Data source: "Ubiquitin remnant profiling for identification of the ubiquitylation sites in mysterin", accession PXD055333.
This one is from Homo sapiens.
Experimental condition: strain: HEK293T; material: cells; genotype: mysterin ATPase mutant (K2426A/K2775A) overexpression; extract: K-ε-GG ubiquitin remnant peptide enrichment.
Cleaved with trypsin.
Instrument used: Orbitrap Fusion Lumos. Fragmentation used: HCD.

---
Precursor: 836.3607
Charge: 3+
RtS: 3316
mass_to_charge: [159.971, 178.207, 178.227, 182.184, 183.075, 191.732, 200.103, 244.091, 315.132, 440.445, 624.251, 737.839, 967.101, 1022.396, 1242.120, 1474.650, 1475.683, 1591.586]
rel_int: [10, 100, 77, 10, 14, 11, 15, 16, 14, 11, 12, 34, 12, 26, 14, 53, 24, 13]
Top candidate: AQDGAAMEMQPLK[GG]SEEGGDGDEK (possible)
Neutral mass: 2506.060 Da
Fragment ions: y10 at 1022.396 | y13^2+ +PLK[GG] at 737.839 | b2 +AQ at 200.103 | b3 +D at 315.132 | y11-NH3^2+ at 624.251 | b2-NH3 at 183.075 | internal DGA at 244.091